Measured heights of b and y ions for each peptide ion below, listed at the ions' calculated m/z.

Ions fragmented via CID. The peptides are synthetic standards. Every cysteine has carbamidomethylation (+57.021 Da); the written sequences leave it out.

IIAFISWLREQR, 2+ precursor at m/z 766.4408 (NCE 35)
[227.1754, 7] "b2+"
[298.2125, 12] "b3+"
[303.1775, 63] "y2+"
[432.2201, 9] "y3+"
[444.2459, 4] "y6++"
[445.2809, 19] "b4+"
[487.7620, 9] "y7++"
[544.3040, 9] "y8++"
[550.8344, 4] "b9++"
[558.3650, 7] "b5+"
[588.3212, 5] "y4+"
[615.3557, 5] "b10++"
[617.8382, 16] "y9++"
[645.3970, 12] "b6+"
[653.3568, 42] "y10++"
[679.3850, 7] "b11++"
[701.4053, 19] "y5+"
[709.8988, 21] "y11++"
[831.4763, 7] "b7+"
[887.4846, 5] "y6+"
[944.5604, 5] "b8+"
[974.5167, 12] "y7+"
[1087.6007, 5] "y8+"
[1100.6615, 12] "b9+"
[1229.7041, 100] "b10+"
[1234.6691, 2] "y9+"
[1305.7062, 7] "y10+"
[1357.7627, 33] "b11+"

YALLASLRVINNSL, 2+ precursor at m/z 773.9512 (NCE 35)
[235.1077, 2] "b2+"
[333.1768, 3] "y3+"
[348.1918, 5] "b3+"
[447.2198, 24] "y4+"
[461.2758, 4] "b4+"
[532.3130, 6] "b5+"
[543.8170, 1] "y10++"
[550.8450, 1] "b10++"
[560.3038, 11] "y5+"
[600.3589, 2] "y11++"
[607.8664, 4] "b11++"
[619.3450, 3] "b6+"
[656.9010, 6] "y12++"
[659.3723, 10] "y6+"
[664.8879, 16] "b12++"
[708.4039, 53] "b13++"
[732.4291, 5] "b7+"
[815.4734, 18] "y7+"
[888.5302, 19] "b8+"
[928.5574, 7] "y8+"
[987.5986, 29] "b9+"
[1015.5895, 18] "y9+"
[1086.6266, 15] "y10+"
[1100.6826, 100] "b10+"
[1199.7107, 5] "y11+"
[1214.7256, 17] "b11+"
[1312.7947, 1] "y12+"
[1328.7686, 3] "b12+"

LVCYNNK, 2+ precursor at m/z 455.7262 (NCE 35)
[147.1128, 3] "y1+"
[213.1598, 25] "b2+"
[261.1557, 2] "y2+"
[349.6500, 20] "y5++"
[373.1904, 13] "b3+"
[375.1987, 8] "y3+"
[399.1842, 5] "y6++"
[536.2537, 2] "b4+"
[538.2620, 18] "y4+"
[650.2966, 1] "b5+"
[698.2927, 100] "y5+"
[764.3396, 2] "b6+"
[797.3610, 2] "y6+"

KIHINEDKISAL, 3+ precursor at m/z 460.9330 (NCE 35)
[132.1019, 8] "y1+"
[203.1390, 12] "y2+"
[242.1863, 4] "b2+"
[246.6683, 4] "b4++"
[290.1711, 8] "y3+"
[303.6897, 27] "b5++"
[368.2110, 22] "b6++"
[379.2452, 41] "b3+"
[388.2134, 4] "y7++"
[403.2551, 4] "y4+"
[425.7245, 14] "b7++"
[445.2349, 94] "y8++"
[489.7720, 6] "b8++"
[492.3293, 24] "b4+"
[501.7769, 29] "y9++"
[531.3501, 16] "y5+"
[546.3140, 24] "b9++"
[570.3064, 14] "y10++"
[589.8300, 22] "b10++"
[606.3722, 4] "b5+"
[625.3486, 100] "b11++"
[626.8484, 47] "y11++"
[646.3770, 47] "y6+"
[735.4148, 2] "b6+"
[775.4196, 37] "y7+"
[850.4418, 6] "b7+"
[889.4625, 14] "y8+"

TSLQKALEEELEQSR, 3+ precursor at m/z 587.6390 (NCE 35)
[175.1190, 2] "y1+"
[189.0870, 6] "b2+"
[260.1297, 6] "y4++"
[262.1510, 21] "y2+"
[315.1845, 2] "b6++"
[316.6718, 4] "y5++"
[381.1931, 11] "y6++"
[390.2096, 36] "y3+"
[430.2296, 9] "b4+"
[436.2478, 9] "b8++"
[445.7143, 9] "y7++"
[500.7691, 23] "b9++"
[510.2356, 9] "y8++"
[519.2521, 100] "y4+"
[558.3246, 9] "b5+"
[565.2904, 100] "b10++"
[566.7776, 28] "y9++"
[602.2962, 2] "y10++"
[621.8325, 66] "b11++"
[629.3617, 6] "b6+"
[632.3362, 43] "y5+"
[666.3437, 13] "y11++"
[686.3538, 43] "b12++"
[730.3730, 36] "y12++"
[742.4457, 26] "b7+"
[750.3831, 36] "b13++"
[761.3788, 17] "y6+"
[786.9150, 38] "y13++"
[793.8990, 15] "b14++"
[830.4310, 11] "y14++"
[871.4883, 17] "b8+"
[890.4214, 11] "y7+"
[1000.5309, 9] "b9+"
[1019.4640, 4] "y8+"
[1129.5735, 13] "b10+"

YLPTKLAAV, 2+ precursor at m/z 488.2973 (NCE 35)
[277.1547, 42] "b2+"
[350.2236, 86] "y7++"
[429.7578, 2] "b8++"
[602.3872, 1] "y6+"
[699.4399, 100] "y7+"
[787.4713, 2] "b7+"
[858.5084, 2] "b8+"

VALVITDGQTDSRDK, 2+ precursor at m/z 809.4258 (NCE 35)
[262.1397, 1] "y2+"
[284.1969, 22] "b3+"
[383.2653, 17] "b4+"
[418.2408, 2] "y3+"
[425.2067, 3] "y7++"
[453.7174, 5] "y8++"
[496.3493, 9] "b5+"
[505.2729, 29] "y4+"
[561.7547, 4] "y10++"
[597.3970, 5] "b6+"
[618.2968, 26] "y11++"
[620.2998, 8] "y5+"
[667.8309, 24] "y12++"
[678.8595, 3] "b13++"
[712.4240, 19] "b7+"
[721.3475, 11] "y6+"
[724.3730, 30] "y13++"
[736.3730, 4] "b14++"
[759.8915, 9] "y14++"
[769.4454, 4] "b8+"
[849.4061, 4] "y7+"
[897.5040, 6] "b9+"
[906.4276, 100] "y8+"
[998.5517, 4] "b10+"
[1021.4545, 35] "y9+"
[1113.5786, 9] "b11+"
[1122.5022, 72] "y10+"
[1235.5862, 48] "y11+"
[1334.6547, 11] "y12+"
[1356.7118, 5] "b13+"
[1447.7388, 1] "y13+"
[1471.7388, 9] "b14+"

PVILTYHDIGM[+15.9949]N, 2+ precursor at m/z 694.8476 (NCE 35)
[197.1284, 3] "b2+"
[280.0962, 5] "y2+"
[310.2125, 18] "b3+"
[337.1176, 19] "y3+"
[423.2966, 15] "b4+"
[433.1791, 2] "y7++"
[450.2017, 5] "y4+"
[524.3442, 11] "b5+"
[526.7924, 2] "b9++"
[555.3031, 7] "b10++"
[565.2286, 7] "y5+"
[596.7870, 11] "y10++"
[628.8208, 100] "b11++"
[646.3212, 4] "y11++"
[687.4076, 22] "b6+"
[702.2875, 8] "y6+"
[824.4665, 9] "b7+"
[865.3509, 27] "y7+"
[939.4935, 12] "b8+"
[966.3986, 41] "y8+"
[1052.5775, 77] "b9+"
[1079.4827, 38] "y9+"
[1109.5990, 18] "b10+"
[1192.5667, 31] "y10+"
[1256.6344, 5] "b11+"